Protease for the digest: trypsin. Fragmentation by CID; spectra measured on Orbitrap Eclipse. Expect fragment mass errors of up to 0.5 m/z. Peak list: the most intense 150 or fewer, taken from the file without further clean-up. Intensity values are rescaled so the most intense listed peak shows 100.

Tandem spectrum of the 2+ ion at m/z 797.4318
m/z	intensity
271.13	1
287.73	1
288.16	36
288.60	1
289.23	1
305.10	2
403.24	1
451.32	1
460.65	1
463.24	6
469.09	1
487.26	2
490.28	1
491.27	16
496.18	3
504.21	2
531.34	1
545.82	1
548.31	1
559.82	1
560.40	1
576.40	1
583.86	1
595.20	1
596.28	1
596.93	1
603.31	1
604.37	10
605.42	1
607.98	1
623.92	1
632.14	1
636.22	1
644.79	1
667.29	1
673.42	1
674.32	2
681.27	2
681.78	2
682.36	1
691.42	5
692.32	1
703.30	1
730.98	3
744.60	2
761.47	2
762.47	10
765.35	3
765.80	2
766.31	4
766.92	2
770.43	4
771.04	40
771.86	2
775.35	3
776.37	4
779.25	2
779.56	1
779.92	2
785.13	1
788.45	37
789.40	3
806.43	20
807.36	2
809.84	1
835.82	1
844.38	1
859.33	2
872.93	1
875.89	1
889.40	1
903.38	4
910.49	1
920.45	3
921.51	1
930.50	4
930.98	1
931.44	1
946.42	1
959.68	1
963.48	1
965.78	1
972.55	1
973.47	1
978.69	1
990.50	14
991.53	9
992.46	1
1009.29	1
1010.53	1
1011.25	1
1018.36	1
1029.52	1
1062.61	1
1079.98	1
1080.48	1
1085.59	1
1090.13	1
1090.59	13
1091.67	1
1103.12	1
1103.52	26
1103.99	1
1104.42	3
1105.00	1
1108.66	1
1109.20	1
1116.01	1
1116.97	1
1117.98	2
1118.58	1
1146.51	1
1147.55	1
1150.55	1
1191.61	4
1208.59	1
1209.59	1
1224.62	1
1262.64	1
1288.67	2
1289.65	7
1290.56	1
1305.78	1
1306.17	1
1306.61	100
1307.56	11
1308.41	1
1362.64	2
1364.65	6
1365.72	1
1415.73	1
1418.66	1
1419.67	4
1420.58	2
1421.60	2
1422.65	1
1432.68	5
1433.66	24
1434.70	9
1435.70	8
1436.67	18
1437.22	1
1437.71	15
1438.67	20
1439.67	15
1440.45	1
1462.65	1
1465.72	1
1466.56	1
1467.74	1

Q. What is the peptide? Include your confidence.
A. (+304.21)-WLSDNAVTDLR
Estimated confidence: 0.99

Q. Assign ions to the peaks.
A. 288.16 [y2+] | 990.50 [y9+] | 1103.52 [y10+] | 491.27 [b1+] | 604.37 [b2+] | 691.42 [b3+] | 806.43 [b4+] | 920.45 [b5+] | 991.53 [b6+] | 1090.59 [b7+] | 1191.61 [b8+] | 1306.61 [b9+] | 1419.67 [b10+] | 770.43 [y7-H2O+] | 1288.67 [b9-H2O+] | 1289.65 [b9-NH3+] | 463.24 [a1+] | 605.42 [b2+ isotope] | 692.32 [b3+ isotope] | 807.36 [b4+ isotope] | 921.51 [b5+ isotope] | 992.46 [b6+ isotope] | 1091.67 [b7+ isotope] | 1290.56 [b9-NH3+ isotope] | 1307.56 [b9+ isotope] | 1420.58 [b10+ isotope]

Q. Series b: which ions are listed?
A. b1, b2, b3, b4, b5, b6, b7, b8, b9 and b10.

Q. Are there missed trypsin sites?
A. It has none.

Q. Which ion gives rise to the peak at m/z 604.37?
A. That peak, m/z 604.37, is b2+: the first 2 residues (WL), charge 1+.